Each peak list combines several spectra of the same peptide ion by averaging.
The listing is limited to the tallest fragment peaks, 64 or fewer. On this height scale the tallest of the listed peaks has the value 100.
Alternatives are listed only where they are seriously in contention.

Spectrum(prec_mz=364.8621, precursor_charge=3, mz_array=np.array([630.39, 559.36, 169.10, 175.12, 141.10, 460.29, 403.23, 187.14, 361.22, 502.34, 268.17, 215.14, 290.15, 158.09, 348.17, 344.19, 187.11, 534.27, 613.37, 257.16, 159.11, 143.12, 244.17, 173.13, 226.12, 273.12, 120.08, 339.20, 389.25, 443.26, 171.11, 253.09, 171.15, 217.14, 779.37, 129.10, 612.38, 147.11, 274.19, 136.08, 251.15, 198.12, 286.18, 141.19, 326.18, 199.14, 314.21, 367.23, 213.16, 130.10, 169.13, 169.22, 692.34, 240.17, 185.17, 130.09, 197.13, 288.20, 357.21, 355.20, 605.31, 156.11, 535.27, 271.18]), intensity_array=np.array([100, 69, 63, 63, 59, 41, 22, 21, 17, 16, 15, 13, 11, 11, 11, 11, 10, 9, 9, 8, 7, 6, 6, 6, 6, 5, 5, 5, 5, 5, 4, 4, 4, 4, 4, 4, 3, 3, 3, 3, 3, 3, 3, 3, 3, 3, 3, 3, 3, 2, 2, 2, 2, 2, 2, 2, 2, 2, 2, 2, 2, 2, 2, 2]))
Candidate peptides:
#1 TLVSSAMIDR, near certain
Mods: none
Chemical formula: C45H81N13O16S
Calculated mass: 1091.5645 Da
Share of listed intensity explained: 23%
Species: Escherichia coli
Peak annotations:
- y1, 175.12
- y2, 290.15
- y3, 403.23
- y4, 534.27
- y5, 605.31
- y6, 692.34
- y7, 779.37
- b2, 215.14
- b3, 314.21
- y1-NH3, 158.09
- y2-NH3, 273.12
- b2-H2O, 197.13
- a2, 187.14
- y4 M+1, 535.27

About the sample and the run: In terms of species, the sample is from Escherichia coli. Fragmentation | HCD.